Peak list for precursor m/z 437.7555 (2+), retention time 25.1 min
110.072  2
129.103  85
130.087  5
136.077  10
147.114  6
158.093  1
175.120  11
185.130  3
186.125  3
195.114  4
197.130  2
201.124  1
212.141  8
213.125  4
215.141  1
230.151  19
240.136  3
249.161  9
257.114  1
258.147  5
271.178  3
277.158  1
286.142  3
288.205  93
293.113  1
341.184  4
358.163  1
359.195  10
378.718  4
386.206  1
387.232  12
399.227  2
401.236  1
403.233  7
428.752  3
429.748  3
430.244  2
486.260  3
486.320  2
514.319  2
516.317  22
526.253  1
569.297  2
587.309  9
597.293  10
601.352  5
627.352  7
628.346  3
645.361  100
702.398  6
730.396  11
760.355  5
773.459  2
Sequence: TKELDLR
Match confidence: confident, 99%
Modified residues: none
Elemental formula: C37H67N11O13
Theoretical neutral mass: 873.4920 Da
Error: +5.1 ppm
Matched intensity: 64%
Bonds covered: 6 of 6
Species: Homo sapiens
Observed mass: 873.496 Da
Peak annotations: y1-NH3 at 158.093; y1 at 175.120; b2-H2O at 212.141; b2-NH3 at 213.125; b2 at 230.151; int KE-H2O at 240.136; int KE at 258.147; y2-NH3 at 271.178; y2 at 288.205; b3-H2O at 341.184; int ELD at 358.163; b3 at 359.195; y6-NH3 2+ at 378.718; y3-NH3 at 386.206; y6 2+ at 387.232; y3 at 403.233; prec-H2O 2+ at 428.752; int KELD at 486.260; y4 at 516.317; b5-H2O at 569.297; b5 at 587.309; y5-H2O at 627.352; y5 at 645.361; y6 at 773.459

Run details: Source species: Homo sapiens. Protease: trypsin. How were the ions fragmented? By HCD.